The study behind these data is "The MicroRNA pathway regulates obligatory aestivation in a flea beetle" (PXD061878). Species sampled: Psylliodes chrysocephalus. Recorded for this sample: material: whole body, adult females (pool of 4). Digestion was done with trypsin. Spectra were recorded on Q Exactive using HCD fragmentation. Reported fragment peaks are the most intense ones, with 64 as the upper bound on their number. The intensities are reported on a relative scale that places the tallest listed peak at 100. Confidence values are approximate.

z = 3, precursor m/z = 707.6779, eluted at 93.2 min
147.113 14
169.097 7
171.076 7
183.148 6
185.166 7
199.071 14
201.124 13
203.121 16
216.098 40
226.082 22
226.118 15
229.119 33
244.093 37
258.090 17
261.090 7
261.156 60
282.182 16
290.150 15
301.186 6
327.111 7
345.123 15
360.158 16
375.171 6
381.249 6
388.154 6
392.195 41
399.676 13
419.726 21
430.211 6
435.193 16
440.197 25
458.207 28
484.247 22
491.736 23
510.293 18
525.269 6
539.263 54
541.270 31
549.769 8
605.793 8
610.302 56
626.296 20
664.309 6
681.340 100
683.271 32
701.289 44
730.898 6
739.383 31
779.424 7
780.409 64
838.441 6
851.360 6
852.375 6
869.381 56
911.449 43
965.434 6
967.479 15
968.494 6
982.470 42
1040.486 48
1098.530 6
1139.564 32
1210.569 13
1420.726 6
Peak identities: y1 +K 147.113; y2 +N 261.156; y3 +M 392.195; y4 +F 539.263; y5 +A 610.302; y6 +A 681.340; y7 +V 780.409; y8 +M 911.449; y9 +E 1040.486; y10 +V 1139.564; y13 +PAI 1420.726; b2 +NE 244.093; b6 701.289; b8 +PA 869.381; b9 +I 982.470; b11 +VE 1210.569; y3-17 375.171; y6-17 664.309; b2-18 226.082; b6-18 683.271; b8-18 851.360; b9-17 965.434; a2 216.098; internal PA 169.097; internal SL 201.124; internal VE 229.119; internal PC[+57.0215] 258.090; internal EM 261.090; internal LPA 282.182; internal AAF 290.150; internal PC[+57.0215]S-18 327.111; internal PC[+57.0215]S 345.123; internal VEM 360.158; internal PAIV 381.249; internal PC[+57.0215]SL 458.207; internal PAIVE 510.293; internal PC[+57.0215]SLPA 626.296
Interpretation: NEPC[+57.0215]SLPAIVEMVAAFMNK
Confidence: confident, 99%
Modifications: carbamidomethylation on C4
Precursor error: +0.7 ppm
Share of listed intensity explained: 76%
Bond coverage: 13 of 18
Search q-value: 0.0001
Protein: Deoxyribonuclease TATDN1 (PSYICH_LOCUS10682, A0A9P0CXC6)
Species: Psylliodes chrysocephalus
Neutral mass: 2120.012 Da
Order not shown by the fragments: N1-E2, P3-L6, P7-A8